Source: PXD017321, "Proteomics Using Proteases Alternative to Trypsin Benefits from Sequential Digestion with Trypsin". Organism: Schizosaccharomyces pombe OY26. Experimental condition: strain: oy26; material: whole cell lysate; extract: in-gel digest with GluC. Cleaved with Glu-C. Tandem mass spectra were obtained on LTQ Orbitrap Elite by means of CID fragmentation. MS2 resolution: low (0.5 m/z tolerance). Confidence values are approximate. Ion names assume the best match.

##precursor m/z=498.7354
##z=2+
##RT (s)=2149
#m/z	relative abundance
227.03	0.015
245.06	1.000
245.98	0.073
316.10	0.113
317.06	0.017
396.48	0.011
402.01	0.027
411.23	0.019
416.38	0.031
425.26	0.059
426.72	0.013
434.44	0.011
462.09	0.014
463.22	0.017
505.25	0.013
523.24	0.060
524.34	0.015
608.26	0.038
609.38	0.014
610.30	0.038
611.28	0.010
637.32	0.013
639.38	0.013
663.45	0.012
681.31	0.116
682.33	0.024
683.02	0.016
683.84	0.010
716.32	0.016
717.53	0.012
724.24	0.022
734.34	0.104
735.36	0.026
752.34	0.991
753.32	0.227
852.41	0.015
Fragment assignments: 245.06 y2+, 316.10 y3+, 425.26 b9++, 523.24 b5+, 524.34 b5+ 13C, 610.30 b6+, 611.28 b6+ 13C, 681.31 b7+, 682.33 b7+ 13C, 724.24 y7+, 734.34 b8-H2O+, 752.34 b8+, 753.32 b8+ 13C
First choice: GSKSYSAAPE, almost certain, 99%
Modified residues: none | Elemental formula: C42H65N11O17 | Theoretical neutral mass: 995.4560 Da | Error: +0.3 ppm | Share of listed intensity explained: 86% | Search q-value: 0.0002 | Protein: Pre-mRNA-splicing factor srp2 (srp2, P78814) | Position in protein: 313-322 | Species: Schizosaccharomyces pombe